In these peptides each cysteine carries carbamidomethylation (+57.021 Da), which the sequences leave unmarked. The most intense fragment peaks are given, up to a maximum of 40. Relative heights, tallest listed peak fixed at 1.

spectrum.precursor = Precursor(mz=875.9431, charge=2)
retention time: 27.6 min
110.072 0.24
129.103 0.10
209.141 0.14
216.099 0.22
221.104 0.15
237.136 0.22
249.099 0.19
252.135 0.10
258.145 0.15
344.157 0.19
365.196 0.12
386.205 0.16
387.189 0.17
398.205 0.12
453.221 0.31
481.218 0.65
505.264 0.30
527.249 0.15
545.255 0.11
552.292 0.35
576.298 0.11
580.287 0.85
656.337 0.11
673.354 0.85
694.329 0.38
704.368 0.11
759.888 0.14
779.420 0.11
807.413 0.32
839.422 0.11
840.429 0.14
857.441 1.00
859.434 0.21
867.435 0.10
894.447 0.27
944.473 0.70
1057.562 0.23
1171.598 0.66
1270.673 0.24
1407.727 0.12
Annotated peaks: 857.44 y8+, 673.35 y6+, 580.29 b5+, 944.47 y9+, 1171.60 y11+, 481.22 b4+, 694.33 b6+, 552.29 a5+, 807.41 b7+, 453.22 a4+, 505.26 y4+, 894.45 b8+, 1270.67 y12+, 110.07 H immonium, 1057.56 y10+, 216.10 b2+, 237.14 HV internal, 344.16 b3+, 387.19 y3-NH3+, 386.21 y3-H2O+, 258.15 y2-H2O+, 527.25 PATQE internal, 209.14 HV-CO internal, 759.89 y14-NH3++, 1407.73 y13+, 398.21 PATQ internal, 365.20 QHV internal, 779.42 a7+, 576.30 y5+, 839.42 y8-H2O+, 704.37 y13++, 129.10 y1-H2O+, 867.44 precursor-NH3++
Proposed peptide: SQQHVNLSPSPATQEK
Estimated probability: 0.99
PTMs: none; Formula: C73H119N23O27; Calculated mass: 1749.8646 Da; Bond coverage: 10 of 15; Protein: Transmembrane protein 200A (TMEM200A, Q86VY9); Observed mass: 1749.872 Da; Order not fixed by the main ion series: S1-Q2, P9-S10, T13-K16

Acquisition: The sample material stems from Homo sapiens. Digestion protease: trypsin. Fragmentation | HCD.